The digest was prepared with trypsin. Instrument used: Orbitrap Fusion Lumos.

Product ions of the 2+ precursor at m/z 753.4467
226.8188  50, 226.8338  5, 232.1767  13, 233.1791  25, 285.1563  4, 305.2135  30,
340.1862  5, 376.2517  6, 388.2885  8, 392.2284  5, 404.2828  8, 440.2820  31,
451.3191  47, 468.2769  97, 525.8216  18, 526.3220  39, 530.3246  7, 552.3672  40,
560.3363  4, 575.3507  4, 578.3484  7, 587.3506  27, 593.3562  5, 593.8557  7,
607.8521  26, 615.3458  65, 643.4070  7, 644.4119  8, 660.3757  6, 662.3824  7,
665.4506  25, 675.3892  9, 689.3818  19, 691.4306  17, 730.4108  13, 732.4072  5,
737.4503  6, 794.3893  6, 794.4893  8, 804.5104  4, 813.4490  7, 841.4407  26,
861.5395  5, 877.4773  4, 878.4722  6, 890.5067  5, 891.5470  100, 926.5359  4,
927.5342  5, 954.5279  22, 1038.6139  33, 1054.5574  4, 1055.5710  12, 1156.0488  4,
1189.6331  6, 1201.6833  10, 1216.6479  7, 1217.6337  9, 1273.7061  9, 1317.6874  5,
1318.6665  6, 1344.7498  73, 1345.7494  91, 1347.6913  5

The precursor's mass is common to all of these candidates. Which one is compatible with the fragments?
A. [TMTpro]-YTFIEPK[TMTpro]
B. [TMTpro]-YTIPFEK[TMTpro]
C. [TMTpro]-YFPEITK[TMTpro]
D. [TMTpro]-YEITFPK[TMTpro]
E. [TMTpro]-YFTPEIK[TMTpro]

[TMTpro]-YFPEITK[TMTpro] (C).

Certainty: 0.99
Fragment matches: 451.3191: y1 | 552.3672: y2 | 665.4506: y3 | 794.4893: y4 | 891.5470: y5 | 1038.6139: y6 | 468.2769: b1 | 615.3458: b2 | 841.4407: b4 | 954.5279: b5 | 1055.5710: b6 | 440.2820: a1 | 587.3506: a2 | 813.4490: a4 | 340.1862: int. PEI | 305.2135: intact tag